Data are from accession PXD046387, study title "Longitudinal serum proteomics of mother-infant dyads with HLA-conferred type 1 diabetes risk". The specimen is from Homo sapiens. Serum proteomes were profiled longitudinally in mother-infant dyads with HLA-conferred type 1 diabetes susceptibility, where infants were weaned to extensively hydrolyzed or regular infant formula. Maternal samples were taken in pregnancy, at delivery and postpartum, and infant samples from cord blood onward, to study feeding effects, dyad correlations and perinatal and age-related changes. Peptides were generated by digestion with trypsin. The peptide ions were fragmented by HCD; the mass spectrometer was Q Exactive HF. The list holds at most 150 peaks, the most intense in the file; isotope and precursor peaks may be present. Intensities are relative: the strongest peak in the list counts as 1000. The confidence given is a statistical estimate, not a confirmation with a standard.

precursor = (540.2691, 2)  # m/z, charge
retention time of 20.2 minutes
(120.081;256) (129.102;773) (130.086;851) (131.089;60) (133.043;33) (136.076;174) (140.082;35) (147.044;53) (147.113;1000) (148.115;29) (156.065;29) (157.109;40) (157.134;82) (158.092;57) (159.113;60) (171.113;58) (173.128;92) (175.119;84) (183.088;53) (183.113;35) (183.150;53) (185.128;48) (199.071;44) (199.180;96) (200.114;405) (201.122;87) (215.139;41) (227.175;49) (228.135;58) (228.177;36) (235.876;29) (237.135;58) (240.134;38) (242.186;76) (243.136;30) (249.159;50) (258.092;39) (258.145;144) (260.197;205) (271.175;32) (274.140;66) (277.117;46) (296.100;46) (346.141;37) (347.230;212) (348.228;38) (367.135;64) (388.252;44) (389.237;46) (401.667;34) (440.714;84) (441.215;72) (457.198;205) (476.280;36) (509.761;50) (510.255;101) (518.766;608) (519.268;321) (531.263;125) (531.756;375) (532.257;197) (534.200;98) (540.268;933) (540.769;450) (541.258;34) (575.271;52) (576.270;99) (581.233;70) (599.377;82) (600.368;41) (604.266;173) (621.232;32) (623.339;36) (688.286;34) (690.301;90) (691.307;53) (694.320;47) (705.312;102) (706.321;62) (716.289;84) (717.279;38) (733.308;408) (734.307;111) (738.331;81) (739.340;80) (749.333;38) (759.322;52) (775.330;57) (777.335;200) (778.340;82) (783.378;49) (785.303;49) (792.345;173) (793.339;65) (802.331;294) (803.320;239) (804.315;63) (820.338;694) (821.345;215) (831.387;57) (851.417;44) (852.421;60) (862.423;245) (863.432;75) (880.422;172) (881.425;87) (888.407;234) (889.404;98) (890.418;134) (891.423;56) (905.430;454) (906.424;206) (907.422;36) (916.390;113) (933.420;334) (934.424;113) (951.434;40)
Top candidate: [+43.0058]-RPC[+57.0215]FESLK
Estimated probability: 0.90
Competing matches: none in contention
Modified residues: carbamylation on the N-terminus and carbamidomethylation on C3
Formula: C46H74N14O14S
Bond coverage: 7 of 7
Taxon: Homo sapiens
Neutral mass: 1078.524 Da
Order not fixed by the main ion series: none
Peaks accounted for: 120.081 [immonium F] | 129.102 [y1-H2O+] | 130.086 [y1-NH3+] | 131.089 [y1-NH3+ iso1] | 133.043 [immonium C(cam)] | 147.113 [y1+] | 148.115 [y1+ iso1] | 173.128 [int SL-CO] | 183.113 [int SL-H2O] | 200.114 [b1+] | 201.122 [int SL] | 242.186 [y2-H2O+] | 258.092 [int PC[+57.0215]] | 260.197 [y2+] | 277.117 [int FE] | 347.230 [y3+] | 401.667 [b6-H2O++] | 440.714 [y7++] | 441.215 [y7++ iso1] | 457.198 [b3+] | 531.263 [prec-H2O++] | 531.756 [prec-NH3++] | 532.257 [prec-NH3++ iso1] | 534.200 [int PC[+57.0215]FE] | 540.268 [prec++] | 540.769 [prec++ iso1] | 576.270 [a4+] | 604.266 [b4+] | 621.232 [int PC[+57.0215]FES] | 623.339 [y5+] | 705.312 [a5+] | 706.321 [a5+ iso1] | 716.289 [b5-NH3+] | 733.308 [b5+] | 734.307 [b5+ iso1] | 783.378 [y6+] | 792.345 [a6+] | 802.331 [b6-H2O+] | 803.320 [b6-NH3+] | 820.338 [b6+] | 821.345 [b6+ iso1] | 880.422 [y7+] | 881.425 [y7+ iso1] | 905.430 [a7+] | 916.390 [b7-NH3+] | 933.420 [b7+] | 934.424 [b7+ iso1]